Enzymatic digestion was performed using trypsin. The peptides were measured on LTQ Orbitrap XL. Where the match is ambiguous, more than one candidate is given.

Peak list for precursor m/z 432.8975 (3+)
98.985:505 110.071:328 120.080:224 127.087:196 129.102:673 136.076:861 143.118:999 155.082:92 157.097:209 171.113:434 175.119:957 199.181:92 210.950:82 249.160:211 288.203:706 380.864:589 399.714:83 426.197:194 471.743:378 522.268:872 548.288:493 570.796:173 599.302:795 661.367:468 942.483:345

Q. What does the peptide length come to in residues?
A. Residue count: 12.

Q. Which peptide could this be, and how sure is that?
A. VGPTSGHLMELR
Match confidence: very strong, 99%

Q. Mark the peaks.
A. 110.07: Imm-H | 127.09: int GP-CO | 129.10: a2 | 155.08: int GP | 157.10: b2 | 175.12: y1 | 288.20: y2 | 380.86: y10 3+ | 399.71: y6 2+ | 471.74: y8 2+ | 522.27: y9 2+ | 548.29: y4 | 570.80: y10 2+ | 599.30: y11 2+ | 661.37: y5 | 942.48: y8